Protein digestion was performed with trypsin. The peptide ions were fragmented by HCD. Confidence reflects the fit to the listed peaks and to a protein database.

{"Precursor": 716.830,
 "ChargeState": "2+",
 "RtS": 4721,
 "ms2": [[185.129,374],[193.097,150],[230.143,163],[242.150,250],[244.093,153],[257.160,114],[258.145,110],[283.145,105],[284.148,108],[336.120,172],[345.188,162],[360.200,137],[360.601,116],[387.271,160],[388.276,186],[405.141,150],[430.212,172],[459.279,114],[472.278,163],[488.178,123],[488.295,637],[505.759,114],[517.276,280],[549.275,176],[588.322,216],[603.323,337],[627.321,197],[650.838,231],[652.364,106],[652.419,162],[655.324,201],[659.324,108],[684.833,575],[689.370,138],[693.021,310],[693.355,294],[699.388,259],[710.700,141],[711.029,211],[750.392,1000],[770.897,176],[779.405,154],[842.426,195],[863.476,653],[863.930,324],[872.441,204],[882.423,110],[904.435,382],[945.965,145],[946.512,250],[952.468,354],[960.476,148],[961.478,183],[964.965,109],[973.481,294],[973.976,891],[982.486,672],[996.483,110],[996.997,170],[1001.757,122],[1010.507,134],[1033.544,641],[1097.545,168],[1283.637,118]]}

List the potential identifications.
DGYSM(ox)IFDKNAR
Probability: 99%

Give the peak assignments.
360.200 is y3, 488.295 is y4, 603.323 is y5, 750.392 is y6, 863.476 is y7, 1010.507 is y8, 505.759 is y8^2+, 1097.545 is y9, 549.275 is y9^2+, 659.324 is y11^2+, 336.120 is b3, 946.512 is y8-64, 1033.544 is y9-64, 517.276 is y9-64^2+, 627.321 is y11-64^2+, 405.141 is b4-18, 684.833 is p-64^2+

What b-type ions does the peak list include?
b3.

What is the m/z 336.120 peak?
Peak m/z 336.120 -> b3: the first 3 residues (DGY), charge 1+.